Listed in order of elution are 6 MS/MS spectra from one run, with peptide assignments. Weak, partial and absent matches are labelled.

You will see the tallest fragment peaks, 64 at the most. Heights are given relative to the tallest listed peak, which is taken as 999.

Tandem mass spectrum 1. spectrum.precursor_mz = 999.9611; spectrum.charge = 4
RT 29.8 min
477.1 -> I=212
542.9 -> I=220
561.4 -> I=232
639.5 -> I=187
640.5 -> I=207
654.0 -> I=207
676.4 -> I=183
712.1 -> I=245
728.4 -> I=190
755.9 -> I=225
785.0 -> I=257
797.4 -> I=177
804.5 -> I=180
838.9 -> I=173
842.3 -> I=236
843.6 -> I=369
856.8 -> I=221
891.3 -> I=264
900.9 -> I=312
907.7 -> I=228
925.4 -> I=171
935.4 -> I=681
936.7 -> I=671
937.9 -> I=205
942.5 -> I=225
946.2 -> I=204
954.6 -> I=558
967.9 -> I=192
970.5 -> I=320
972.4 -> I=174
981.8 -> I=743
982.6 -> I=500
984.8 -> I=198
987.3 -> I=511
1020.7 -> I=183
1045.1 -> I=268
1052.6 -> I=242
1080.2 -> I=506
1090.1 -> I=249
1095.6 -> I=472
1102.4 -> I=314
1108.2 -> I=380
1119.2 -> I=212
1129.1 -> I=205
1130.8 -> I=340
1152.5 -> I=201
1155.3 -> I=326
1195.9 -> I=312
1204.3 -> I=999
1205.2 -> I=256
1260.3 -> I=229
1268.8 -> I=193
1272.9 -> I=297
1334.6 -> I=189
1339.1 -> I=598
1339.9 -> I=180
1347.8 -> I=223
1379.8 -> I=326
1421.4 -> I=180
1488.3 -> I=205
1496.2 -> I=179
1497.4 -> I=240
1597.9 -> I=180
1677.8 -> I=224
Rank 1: QNQQSAGQQGQFGTEFASETDAQQVRQQNQSAEQNK as its M+1 isotope 65%; or QNQQSAGQQGQFGTEFASETDAQQVRQQN[+0.9840]QSAEQNK 5%; or anything else 30%
Marked peaks under the best match:
477.1 -> I=212 <?>
542.9 -> I=220 <?>
561.4 -> I=232 <?>
639.5 -> I=187 <?>
640.5 -> I=207 <?>
654.0 -> I=207 <?>
676.4 -> I=183 <y6>
712.1 -> I=245 <?>
728.4 -> I=190 <?>
755.9 -> I=225 <?>
785.0 -> I=257 <?>
797.4 -> I=177 <?>
804.5 -> I=180 <y7>
838.9 -> I=173 <?>
842.3 -> I=236 <b8>
843.6 -> I=369 <y14^2+>
856.8 -> I=221 <?>
891.3 -> I=264 <?>
900.9 -> I=312 <?>
907.7 -> I=228 <?>
925.4 -> I=171 <?>
935.4 -> I=681 <?>
936.7 -> I=671 <y16^2+>
937.9 -> I=205 <?>
942.5 -> I=225 <?>
946.2 -> I=204 <?>
954.6 -> I=558 <?>
967.9 -> I=192 <?>
970.5 -> I=320 <b9>
972.4 -> I=174 <?>
981.8 -> I=743 <?>
982.6 -> I=500 <?>
984.8 -> I=198 <?>
987.3 -> I=511 <y17^2+>
1020.7 -> I=183 <?>
1045.1 -> I=268 <?>
1052.6 -> I=242 <?>
1080.2 -> I=506 <?>
1090.1 -> I=249 <?>
1095.6 -> I=472 <?>
1102.4 -> I=314 <?>
1108.2 -> I=380 <?>
1119.2 -> I=212 <?>
1129.1 -> I=205 <?>
1130.8 -> I=340 <y20^2+>
1152.5 -> I=201 <?>
1155.3 -> I=326 <?>
1195.9 -> I=312 <?>
1204.3 -> I=999 <y21^2+>
1205.2 -> I=256 <?>
1260.3 -> I=229 <?>
1268.8 -> I=193 <y22^2+>
1272.9 -> I=297 <?>
1334.6 -> I=189 <?>
1339.1 -> I=598 <?>
1339.9 -> I=180 <?>
1347.8 -> I=223 <y24^2+>
1379.8 -> I=326 <?>
1421.4 -> I=180 <y25^2+>
1488.3 -> I=205 <?>
1496.2 -> I=179 <?>
1497.4 -> I=240 <?>
1597.9 -> I=180 <?>
1677.8 -> I=224 <?>

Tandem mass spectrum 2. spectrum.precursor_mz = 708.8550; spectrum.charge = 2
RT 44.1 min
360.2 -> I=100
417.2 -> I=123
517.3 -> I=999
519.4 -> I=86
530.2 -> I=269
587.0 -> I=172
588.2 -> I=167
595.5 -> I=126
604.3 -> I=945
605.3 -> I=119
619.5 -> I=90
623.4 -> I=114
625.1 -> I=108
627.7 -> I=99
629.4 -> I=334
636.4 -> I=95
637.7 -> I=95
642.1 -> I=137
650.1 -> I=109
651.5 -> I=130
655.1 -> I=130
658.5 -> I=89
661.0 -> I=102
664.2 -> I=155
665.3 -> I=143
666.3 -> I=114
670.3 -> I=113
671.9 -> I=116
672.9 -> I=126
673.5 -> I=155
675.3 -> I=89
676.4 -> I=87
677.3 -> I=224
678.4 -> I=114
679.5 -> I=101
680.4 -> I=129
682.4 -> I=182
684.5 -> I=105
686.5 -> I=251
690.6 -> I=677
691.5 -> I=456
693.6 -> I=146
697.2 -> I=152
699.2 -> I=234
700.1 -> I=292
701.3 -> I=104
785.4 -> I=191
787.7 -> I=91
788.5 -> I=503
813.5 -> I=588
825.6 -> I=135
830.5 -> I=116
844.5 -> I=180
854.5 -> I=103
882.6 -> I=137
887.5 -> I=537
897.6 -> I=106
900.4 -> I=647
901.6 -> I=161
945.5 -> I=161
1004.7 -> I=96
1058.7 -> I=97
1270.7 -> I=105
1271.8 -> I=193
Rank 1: N[+0.9840]GDEIVALSPIC[+57.0215]K 95%
Calculated mass: 1415.6966 Da
Error: -0.8 ppm
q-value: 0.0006
Protein match: Menaquinol:cytochrome c reductase iron-sulfur subunit (qcrA, P46911)
Species: Bacillus subtilis
Marked peaks:
360.2 -> I=100 <?>
417.2 -> I=123 <b4>
517.3 -> I=999 <y4>
519.4 -> I=86 <?>
530.2 -> I=269 <b5>
587.0 -> I=172 <?>
588.2 -> I=167 <?>
595.5 -> I=126 <?>
604.3 -> I=945 <y5>
605.3 -> I=119 <y5 M+1>
619.5 -> I=90 <?>
623.4 -> I=114 <?>
625.1 -> I=108 <?>
627.7 -> I=99 <?>
629.4 -> I=334 <b6>
636.4 -> I=95 <?>
637.7 -> I=95 <?>
642.1 -> I=137 <?>
650.1 -> I=109 <?>
651.5 -> I=130 <y12^2+>
655.1 -> I=130 <?>
658.5 -> I=89 <?>
661.0 -> I=102 <?>
664.2 -> I=155 <?>
665.3 -> I=143 <?>
666.3 -> I=114 <?>
670.3 -> I=113 <?>
671.9 -> I=116 <?>
672.9 -> I=126 <?>
673.5 -> I=155 <?>
675.3 -> I=89 <?>
676.4 -> I=87 <?>
677.3 -> I=224 <?>
678.4 -> I=114 <?>
679.5 -> I=101 <?>
680.4 -> I=129 <?>
682.4 -> I=182 <b7-H2O>
684.5 -> I=105 <?>
686.5 -> I=251 <?>
690.6 -> I=677 <?>
691.5 -> I=456 <?>
693.6 -> I=146 <?>
697.2 -> I=152 <?>
699.2 -> I=234 <?>
700.1 -> I=292 <prec-H2O^2+>
701.3 -> I=104 <?>
785.4 -> I=191 <?>
787.7 -> I=91 <?>
788.5 -> I=503 <y7>
813.5 -> I=588 <b8>
825.6 -> I=135 <?>
830.5 -> I=116 <?>
844.5 -> I=180 <?>
854.5 -> I=103 <?>
882.6 -> I=137 <?>
887.5 -> I=537 <y8>
897.6 -> I=106 <?>
900.4 -> I=647 <b9>
901.6 -> I=161 <b9 M+1>
945.5 -> I=161 <?>
1004.7 -> I=96 <?>
1058.7 -> I=97 <?>
1270.7 -> I=105 <b12>
1271.8 -> I=193 <?>

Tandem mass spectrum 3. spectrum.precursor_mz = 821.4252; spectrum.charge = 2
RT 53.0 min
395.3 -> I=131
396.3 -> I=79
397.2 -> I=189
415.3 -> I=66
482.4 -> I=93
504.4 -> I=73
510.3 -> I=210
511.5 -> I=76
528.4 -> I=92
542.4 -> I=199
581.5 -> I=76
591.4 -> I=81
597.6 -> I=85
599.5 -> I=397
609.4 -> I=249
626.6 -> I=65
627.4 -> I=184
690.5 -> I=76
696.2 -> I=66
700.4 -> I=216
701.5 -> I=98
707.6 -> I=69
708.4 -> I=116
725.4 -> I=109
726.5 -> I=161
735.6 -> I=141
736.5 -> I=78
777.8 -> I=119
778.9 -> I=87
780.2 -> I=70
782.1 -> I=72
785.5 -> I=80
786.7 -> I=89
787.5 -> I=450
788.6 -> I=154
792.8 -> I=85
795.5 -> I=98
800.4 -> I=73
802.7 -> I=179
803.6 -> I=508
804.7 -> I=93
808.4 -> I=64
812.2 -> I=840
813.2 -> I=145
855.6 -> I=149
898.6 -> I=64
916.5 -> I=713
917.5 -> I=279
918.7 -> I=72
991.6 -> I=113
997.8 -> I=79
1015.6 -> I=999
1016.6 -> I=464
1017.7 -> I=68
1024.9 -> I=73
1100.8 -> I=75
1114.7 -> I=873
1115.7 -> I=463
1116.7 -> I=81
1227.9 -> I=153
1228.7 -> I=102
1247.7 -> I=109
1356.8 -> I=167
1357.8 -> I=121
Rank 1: Q[+0.9840]GVEIVVESTGFFTK 98%
Calculated mass: 1640.8298 Da
Error: +3.7 ppm
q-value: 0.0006
Protein match: Glyceraldehyde-3-phosphate dehydrogenase 1 (gapA, P09124)
Species: Bacillus subtilis
Marked peaks:
395.3 -> I=131 <y3>
396.3 -> I=79 <?>
397.2 -> I=189 <b4-H2O>
415.3 -> I=66 <b4>
482.4 -> I=93 <?>
504.4 -> I=73 <?>
510.3 -> I=210 <b5-H2O>
511.5 -> I=76 <b5-H2O M+1>
528.4 -> I=92 <b5>
542.4 -> I=199 <y4>
581.5 -> I=76 <y5-H2O>
591.4 -> I=81 <?>
597.6 -> I=85 <?>
599.5 -> I=397 <y5>
609.4 -> I=249 <b6-H2O>
626.6 -> I=65 <?>
627.4 -> I=184 <b6>
690.5 -> I=76 <?>
696.2 -> I=66 <?>
700.4 -> I=216 <y6>
701.5 -> I=98 <y6 M+1>
707.6 -> I=69 <?>
708.4 -> I=116 <b7-H2O>
725.4 -> I=109 <?>
726.5 -> I=161 <b7>
735.6 -> I=141 <?>
736.5 -> I=78 <?>
777.8 -> I=119 <?>
778.9 -> I=87 <?>
780.2 -> I=70 <?>
782.1 -> I=72 <?>
785.5 -> I=80 <?>
786.7 -> I=89 <?>
787.5 -> I=450 <y7>
788.6 -> I=154 <y7 M+1>
792.8 -> I=85 <?>
795.5 -> I=98 <?>
800.4 -> I=73 <?>
802.7 -> I=179 <?>
803.6 -> I=508 <?>
804.7 -> I=93 <?>
808.4 -> I=64 <?>
812.2 -> I=840 <prec-H2O^2+>
813.2 -> I=145 <?>
855.6 -> I=149 <b8>
898.6 -> I=64 <y8-H2O>
916.5 -> I=713 <y8>
917.5 -> I=279 <y8 M+1>
918.7 -> I=72 <?>
991.6 -> I=113 <?>
997.8 -> I=79 <?>
1015.6 -> I=999 <y9>
1016.6 -> I=464 <y9 M+1>
1017.7 -> I=68 <?>
1024.9 -> I=73 <?>
1100.8 -> I=75 <?>
1114.7 -> I=873 <y10>
1115.7 -> I=463 <y10 M+1>
1116.7 -> I=81 <?>
1227.9 -> I=153 <y11>
1228.7 -> I=102 <y11 M+1>
1247.7 -> I=109 <b12>
1356.8 -> I=167 <y12>
1357.8 -> I=121 <y12 M+1>

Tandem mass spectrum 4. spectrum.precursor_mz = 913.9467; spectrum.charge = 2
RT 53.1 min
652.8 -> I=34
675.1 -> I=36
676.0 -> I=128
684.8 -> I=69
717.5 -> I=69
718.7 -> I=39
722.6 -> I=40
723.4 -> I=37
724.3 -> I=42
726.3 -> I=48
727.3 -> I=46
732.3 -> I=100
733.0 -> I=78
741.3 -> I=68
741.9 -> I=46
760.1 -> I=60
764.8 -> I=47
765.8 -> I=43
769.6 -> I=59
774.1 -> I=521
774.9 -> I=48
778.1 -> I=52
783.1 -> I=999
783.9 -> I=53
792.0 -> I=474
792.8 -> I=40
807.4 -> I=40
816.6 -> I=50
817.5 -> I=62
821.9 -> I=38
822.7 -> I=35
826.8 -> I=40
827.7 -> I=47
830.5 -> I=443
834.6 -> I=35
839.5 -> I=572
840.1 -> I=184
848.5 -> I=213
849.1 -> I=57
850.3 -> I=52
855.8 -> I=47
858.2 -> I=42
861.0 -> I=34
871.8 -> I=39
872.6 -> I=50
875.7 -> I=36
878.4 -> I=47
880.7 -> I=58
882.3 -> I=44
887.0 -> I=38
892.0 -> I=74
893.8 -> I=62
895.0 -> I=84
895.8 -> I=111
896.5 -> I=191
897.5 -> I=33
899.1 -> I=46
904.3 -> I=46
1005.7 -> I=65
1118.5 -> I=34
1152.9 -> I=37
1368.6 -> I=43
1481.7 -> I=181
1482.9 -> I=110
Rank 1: TLEDRNFEM[+15.9949]DTLTLL 98%
Calculated mass: 1825.8768 Da
Error: +1.1 ppm
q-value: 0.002
Protein match: Aspartate-semialdehyde dehydrogenase (asd, Q04797)
Species: Bacillus subtilis
Marked peaks:
652.8 -> I=34 <?>
675.1 -> I=36 <?>
676.0 -> I=128 <y11-H2O^2+ or b11-H2O^2+>
684.8 -> I=69 <?>
717.5 -> I=69 <?>
718.7 -> I=39 <?>
722.6 -> I=40 <?>
723.4 -> I=37 <?>
724.3 -> I=42 <?>
726.3 -> I=48 <?>
727.3 -> I=46 <?>
732.3 -> I=100 <b12-H2O^2+>
733.0 -> I=78 <?>
741.3 -> I=68 <?>
741.9 -> I=46 <?>
760.1 -> I=60 <?>
764.8 -> I=47 <?>
765.8 -> I=43 <?>
769.6 -> I=59 <?>
774.1 -> I=521 <?>
774.9 -> I=48 <?>
778.1 -> I=52 <?>
783.1 -> I=999 <b13-H2O^2+>
783.9 -> I=53 <?>
792.0 -> I=474 <b13^2+>
792.8 -> I=40 <?>
807.4 -> I=40 <?>
816.6 -> I=50 <?>
817.5 -> I=62 <?>
821.9 -> I=38 <?>
822.7 -> I=35 <?>
826.8 -> I=40 <?>
827.7 -> I=47 <?>
830.5 -> I=443 <?>
834.6 -> I=35 <?>
839.5 -> I=572 <?>
840.1 -> I=184 <?>
848.5 -> I=213 <b14^2+ or a7>
849.1 -> I=57 <?>
850.3 -> I=52 <?>
855.8 -> I=47 <?>
858.2 -> I=42 <?>
861.0 -> I=34 <?>
871.8 -> I=39 <?>
872.6 -> I=50 <?>
875.7 -> I=36 <?>
878.4 -> I=47 <?>
880.7 -> I=58 <?>
882.3 -> I=44 <?>
887.0 -> I=38 <?>
892.0 -> I=74 <?>
893.8 -> I=62 <?>
895.0 -> I=84 <?>
895.8 -> I=111 <?>
896.5 -> I=191 <?>
897.5 -> I=33 <?>
899.1 -> I=46 <?>
904.3 -> I=46 <?>
1005.7 -> I=65 <?>
1118.5 -> I=34 <?>
1152.9 -> I=37 <?>
1368.6 -> I=43 <?>
1481.7 -> I=181 <b12>
1482.9 -> I=110 <b12 M+1>

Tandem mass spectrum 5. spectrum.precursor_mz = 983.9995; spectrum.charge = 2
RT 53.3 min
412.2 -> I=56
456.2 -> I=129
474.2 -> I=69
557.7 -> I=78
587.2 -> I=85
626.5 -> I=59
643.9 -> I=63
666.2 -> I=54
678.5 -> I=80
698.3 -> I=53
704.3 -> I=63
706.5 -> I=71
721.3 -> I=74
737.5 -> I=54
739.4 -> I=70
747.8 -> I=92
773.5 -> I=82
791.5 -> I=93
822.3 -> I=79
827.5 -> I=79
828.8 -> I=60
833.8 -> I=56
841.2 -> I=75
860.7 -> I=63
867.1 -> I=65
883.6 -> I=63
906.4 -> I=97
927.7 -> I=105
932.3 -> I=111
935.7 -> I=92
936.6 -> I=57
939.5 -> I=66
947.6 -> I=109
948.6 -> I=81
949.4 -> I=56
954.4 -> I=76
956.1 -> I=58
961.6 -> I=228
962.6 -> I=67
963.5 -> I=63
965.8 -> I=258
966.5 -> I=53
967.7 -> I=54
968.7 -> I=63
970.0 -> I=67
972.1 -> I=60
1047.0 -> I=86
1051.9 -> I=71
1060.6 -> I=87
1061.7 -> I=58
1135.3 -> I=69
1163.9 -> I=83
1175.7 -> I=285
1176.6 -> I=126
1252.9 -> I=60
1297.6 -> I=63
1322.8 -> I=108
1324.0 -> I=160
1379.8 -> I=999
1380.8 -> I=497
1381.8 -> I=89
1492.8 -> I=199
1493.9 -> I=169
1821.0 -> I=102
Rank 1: EAC[+57.0215]LIGFDVQETETIIK as its M+1 isotope 99%
Calculated mass: 1964.9765 Da
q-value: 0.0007
Protein match: ComX pheromone (comX, P45453)
Species: Bacillus subtilis
Marked peaks:
412.2 -> I=56 <?>
456.2 -> I=129 <b4-H2O>
474.2 -> I=69 <b4>
557.7 -> I=78 <?>
587.2 -> I=85 <b5>
626.5 -> I=59 <b6-H2O>
643.9 -> I=63 <?>
666.2 -> I=54 <?>
678.5 -> I=80 <?>
698.3 -> I=53 <?>
704.3 -> I=63 <y6>
706.5 -> I=71 <?>
721.3 -> I=74 <?>
737.5 -> I=54 <?>
739.4 -> I=70 <?>
747.8 -> I=92 <?>
773.5 -> I=82 <b7-H2O>
791.5 -> I=93 <b7>
822.3 -> I=79 <?>
827.5 -> I=79 <?>
828.8 -> I=60 <?>
833.8 -> I=56 <?>
841.2 -> I=75 <?>
860.7 -> I=63 <?>
867.1 -> I=65 <?>
883.6 -> I=63 <y15^2+>
906.4 -> I=97 <b8>
927.7 -> I=105 <?>
932.3 -> I=111 <?>
935.7 -> I=92 <?>
936.6 -> I=57 <?>
939.5 -> I=66 <?>
947.6 -> I=109 <?>
948.6 -> I=81 <?>
949.4 -> I=56 <?>
954.4 -> I=76 <?>
956.1 -> I=58 <?>
961.6 -> I=228 <y8>
962.6 -> I=67 <y8 M+1>
963.5 -> I=63 <?>
965.8 -> I=258 <?>
966.5 -> I=53 <?>
967.7 -> I=54 <?>
968.7 -> I=63 <?>
970.0 -> I=67 <?>
972.1 -> I=60 <?>
1047.0 -> I=86 <?>
1051.9 -> I=71 <?>
1060.6 -> I=87 <y9>
1061.7 -> I=58 <y9 M+1>
1135.3 -> I=69 <?>
1163.9 -> I=83 <?>
1175.7 -> I=285 <y10>
1176.6 -> I=126 <y10 M+1>
1252.9 -> I=60 <?>
1297.6 -> I=63 <?>
1322.8 -> I=108 <y11>
1324.0 -> I=160 <?>
1379.8 -> I=999 <y12>
1380.8 -> I=497 <y12 M+1>
1381.8 -> I=89 <?>
1492.8 -> I=199 <y13>
1493.9 -> I=169 <y13 M+1>
1821.0 -> I=102 <?>

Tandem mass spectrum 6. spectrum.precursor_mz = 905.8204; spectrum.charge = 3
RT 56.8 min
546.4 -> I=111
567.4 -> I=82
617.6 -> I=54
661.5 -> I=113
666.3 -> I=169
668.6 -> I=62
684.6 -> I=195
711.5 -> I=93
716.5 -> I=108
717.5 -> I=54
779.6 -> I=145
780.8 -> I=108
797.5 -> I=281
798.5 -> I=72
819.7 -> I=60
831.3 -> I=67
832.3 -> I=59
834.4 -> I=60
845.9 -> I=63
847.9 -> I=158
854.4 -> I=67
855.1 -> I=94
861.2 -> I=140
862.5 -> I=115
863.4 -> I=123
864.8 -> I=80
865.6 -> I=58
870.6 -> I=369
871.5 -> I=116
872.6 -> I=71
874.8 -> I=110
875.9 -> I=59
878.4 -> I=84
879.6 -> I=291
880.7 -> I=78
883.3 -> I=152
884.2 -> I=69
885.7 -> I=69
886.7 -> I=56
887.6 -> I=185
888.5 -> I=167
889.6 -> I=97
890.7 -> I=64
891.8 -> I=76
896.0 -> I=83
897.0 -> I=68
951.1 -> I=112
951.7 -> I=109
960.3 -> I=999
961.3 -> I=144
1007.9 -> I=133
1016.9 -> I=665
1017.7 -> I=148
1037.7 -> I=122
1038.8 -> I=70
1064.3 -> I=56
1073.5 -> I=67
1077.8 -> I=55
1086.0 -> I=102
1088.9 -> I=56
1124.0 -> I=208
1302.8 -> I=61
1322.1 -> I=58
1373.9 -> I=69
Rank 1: AIADVTIIPIGTETPSVSAYVAD[+57.0215]VQK 35%; or anything else 65%
Marked peaks:
546.4 -> I=111 <y4>
567.4 -> I=82 <?>
617.6 -> I=54 <?>
661.5 -> I=113 <?>
666.3 -> I=169 <?>
668.6 -> I=62 <?>
684.6 -> I=195 <b7>
711.5 -> I=93 <y13^2+>
716.5 -> I=108 <y6>
717.5 -> I=54 <y6 M+1>
779.6 -> I=145 <b8-H2O>
780.8 -> I=108 <?>
797.5 -> I=281 <b8>
798.5 -> I=72 <b8 M+1>
819.7 -> I=60 <?>
831.3 -> I=67 <?>
832.3 -> I=59 <?>
834.4 -> I=60 <?>
845.9 -> I=63 <?>
847.9 -> I=158 <?>
854.4 -> I=67 <?>
855.1 -> I=94 <y16^2+>
861.2 -> I=140 <?>
862.5 -> I=115 <?>
863.4 -> I=123 <?>
864.8 -> I=80 <?>
865.6 -> I=58 <?>
870.6 -> I=369 <?>
871.5 -> I=116 <?>
872.6 -> I=71 <?>
874.8 -> I=110 <b18-H2O^2+>
875.9 -> I=59 <?>
878.4 -> I=84 <?>
879.6 -> I=291 <y7>
880.7 -> I=78 <y7 M+1>
883.3 -> I=152 <?>
884.2 -> I=69 <?>
885.7 -> I=69 <?>
886.7 -> I=56 <?>
887.6 -> I=185 <?>
888.5 -> I=167 <?>
889.6 -> I=97 <?>
890.7 -> I=64 <?>
891.8 -> I=76 <?>
896.0 -> I=83 <?>
897.0 -> I=68 <?>
951.1 -> I=112 <y18-H2O^2+>
951.7 -> I=109 <?>
960.3 -> I=999 <y18^2+>
961.3 -> I=144 <?>
1007.9 -> I=133 <b10 or y19-H2O^2+>
1016.9 -> I=665 <y19^2+>
1017.7 -> I=148 <?>
1037.7 -> I=122 <y9>
1038.8 -> I=70 <y9 M+1>
1064.3 -> I=56 <y20-H2O^2+>
1073.5 -> I=67 <?>
1077.8 -> I=55 <?>
1086.0 -> I=102 <b22^2+>
1088.9 -> I=56 <?>
1124.0 -> I=208 <y21^2+>
1302.8 -> I=61 <y12-H2O>
1322.1 -> I=58 <?>
1373.9 -> I=69 <?>

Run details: Organism(s): Bacillus subtilis subsp. subtilis str. 168. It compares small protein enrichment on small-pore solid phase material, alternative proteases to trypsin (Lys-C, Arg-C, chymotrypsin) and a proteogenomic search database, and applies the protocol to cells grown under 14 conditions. The sample: strain: 168 trp+; material: cells (intracellular proteins); extract: Lys-C digest; method: LTQ Orbitrap Elite, CID. The digest was prepared with trypsin. Precursor fragmentation: CID. Fragments were measured at unit resolution, so match them within 0.5 m/z.